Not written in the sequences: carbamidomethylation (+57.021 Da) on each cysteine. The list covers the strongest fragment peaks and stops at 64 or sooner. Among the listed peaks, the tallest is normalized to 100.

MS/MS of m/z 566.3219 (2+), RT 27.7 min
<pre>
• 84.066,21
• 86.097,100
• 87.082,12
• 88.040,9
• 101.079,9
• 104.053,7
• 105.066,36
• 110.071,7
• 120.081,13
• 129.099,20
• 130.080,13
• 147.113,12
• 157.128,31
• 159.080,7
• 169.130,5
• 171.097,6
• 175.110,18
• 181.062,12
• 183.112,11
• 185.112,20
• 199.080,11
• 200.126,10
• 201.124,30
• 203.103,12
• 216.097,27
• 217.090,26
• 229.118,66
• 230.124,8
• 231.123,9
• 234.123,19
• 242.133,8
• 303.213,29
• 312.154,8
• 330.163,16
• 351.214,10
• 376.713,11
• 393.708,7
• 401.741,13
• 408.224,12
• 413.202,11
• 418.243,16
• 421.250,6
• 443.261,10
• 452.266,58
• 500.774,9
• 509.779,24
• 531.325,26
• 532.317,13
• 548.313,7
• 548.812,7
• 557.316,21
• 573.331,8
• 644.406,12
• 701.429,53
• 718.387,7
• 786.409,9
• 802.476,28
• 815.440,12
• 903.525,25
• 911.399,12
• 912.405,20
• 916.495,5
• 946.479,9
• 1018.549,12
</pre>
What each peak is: y1 147.11, y2 303.21, y3 418.24, y4 531.33, y5 644.41, y6 701.43, y6^2 351.21, y7 802.48, y7^2 401.74, y8 903.53, y8^2 452.27, y9 1018.55, y9^2 509.78, b2 229.12, b3 330.16, y8-H2O^2 443.26, y9-H2O^2 500.77, b3-H2O 312.15, b4-H2O 413.20, a2 201.12, prec-H2O^2 557.32, internal-TT 203.10, Imm-L/I 86.10, Imm-D 88.04, b2 isotope 230.12
Hits:
1. LDTTGLIDRK (0.99)
Elemental formula: C48H86N14O17; Mass error: -0.3 ppm; Matched intensity: 55%; Cleavages seen: 9 of 9; Protein: 3-oxoacyl-[acyl-carrier-protein] synthase 1 (fabB, P0A953); Order not shown by the fragments: none

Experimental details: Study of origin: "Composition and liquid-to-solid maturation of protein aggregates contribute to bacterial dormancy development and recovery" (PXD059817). Source species: Escherichia coli. Experimental condition: material: cells; extract: insoluble protein aggregates (detergent-washed pellet). Protease: trypsin. Spectra were acquired on Q Exactive HF.